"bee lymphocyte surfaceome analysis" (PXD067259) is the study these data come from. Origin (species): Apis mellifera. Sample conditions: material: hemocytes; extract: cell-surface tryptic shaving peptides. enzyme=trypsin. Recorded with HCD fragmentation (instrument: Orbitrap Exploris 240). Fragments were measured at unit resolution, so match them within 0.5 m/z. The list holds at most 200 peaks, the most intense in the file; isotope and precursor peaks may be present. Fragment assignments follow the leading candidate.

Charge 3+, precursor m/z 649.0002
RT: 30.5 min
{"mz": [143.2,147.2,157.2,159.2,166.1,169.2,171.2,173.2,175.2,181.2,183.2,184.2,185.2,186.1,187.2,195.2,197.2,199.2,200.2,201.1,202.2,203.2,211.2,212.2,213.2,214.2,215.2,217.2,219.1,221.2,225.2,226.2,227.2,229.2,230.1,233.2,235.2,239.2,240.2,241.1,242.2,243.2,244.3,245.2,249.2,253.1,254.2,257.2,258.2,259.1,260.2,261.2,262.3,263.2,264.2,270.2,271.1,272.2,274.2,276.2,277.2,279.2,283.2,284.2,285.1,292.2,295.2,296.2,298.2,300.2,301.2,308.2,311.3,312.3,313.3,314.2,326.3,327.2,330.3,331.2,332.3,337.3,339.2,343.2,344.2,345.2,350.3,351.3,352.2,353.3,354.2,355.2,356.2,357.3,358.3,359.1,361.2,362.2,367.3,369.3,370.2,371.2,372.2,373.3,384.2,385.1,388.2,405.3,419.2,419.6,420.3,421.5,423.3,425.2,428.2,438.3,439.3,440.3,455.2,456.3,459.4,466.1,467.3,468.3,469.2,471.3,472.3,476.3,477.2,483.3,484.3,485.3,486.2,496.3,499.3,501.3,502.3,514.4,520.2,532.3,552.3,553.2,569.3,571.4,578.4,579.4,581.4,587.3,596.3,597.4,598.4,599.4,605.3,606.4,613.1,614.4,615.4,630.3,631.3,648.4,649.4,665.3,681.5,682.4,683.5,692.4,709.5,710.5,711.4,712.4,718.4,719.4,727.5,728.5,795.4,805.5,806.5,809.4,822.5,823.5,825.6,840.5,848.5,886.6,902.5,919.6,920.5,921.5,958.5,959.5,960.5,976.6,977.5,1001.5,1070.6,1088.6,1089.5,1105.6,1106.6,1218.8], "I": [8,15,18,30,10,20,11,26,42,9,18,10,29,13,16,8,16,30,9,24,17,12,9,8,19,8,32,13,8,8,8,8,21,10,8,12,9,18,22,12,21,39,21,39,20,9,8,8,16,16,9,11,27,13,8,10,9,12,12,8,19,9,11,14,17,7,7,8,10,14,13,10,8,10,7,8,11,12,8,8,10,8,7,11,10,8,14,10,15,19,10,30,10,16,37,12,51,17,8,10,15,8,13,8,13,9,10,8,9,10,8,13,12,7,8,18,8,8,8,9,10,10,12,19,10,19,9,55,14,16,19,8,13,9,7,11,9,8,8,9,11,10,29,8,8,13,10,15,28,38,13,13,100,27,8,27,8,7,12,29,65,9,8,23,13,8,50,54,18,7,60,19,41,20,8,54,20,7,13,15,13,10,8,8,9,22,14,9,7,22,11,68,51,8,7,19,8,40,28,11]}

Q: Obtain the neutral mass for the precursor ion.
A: 1943.979 Da, where the mass equals 3 times (m/z − 1.00728).

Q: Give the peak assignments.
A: 175.2 -> y1, 262.3 -> y2, 361.2 -> y3, 476.3 -> y4, 605.3 -> y5, 718.4 -> y6, 805.5 -> y7, 919.6 -> y8, 976.6 -> y9, 1105.6 -> y10, 257.2 -> b2, 372.2 -> b3, 501.3 -> b4, 727.5 -> b6, 840.5 -> b7, 157.2 -> y1-18, 245.2 -> y2-17, 587.3 -> y5-18, 958.5 -> y9-18, 240.2 -> b2-17, 483.3 -> b4-18, 484.3 -> b4-17, 596.3 -> b5-18, 597.4 -> b5-17, 709.5 -> b6-18, 710.5 -> b6-17, 822.5 -> b7-18, 823.5 -> b7-17, 229.2 -> a2, 614.4 -> b5 or b11^2+, 362.2 -> y3 iso1, 477.2 -> y4 iso1, 598.4 -> b5-17 iso1, 606.4 -> y5 iso1, 711.4 -> b6-17 iso1, 719.4 -> y6 iso1, 728.5 -> b6 iso1, 806.5 -> y7 iso1, 920.5 -> y8 iso1, 977.5 -> y9 iso1, 1106.6 -> y10 iso1

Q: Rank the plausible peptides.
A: {"QKDELIIEGNSLEDVSR": 0.99}

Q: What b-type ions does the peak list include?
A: b2, b3, b4, b6 and b7.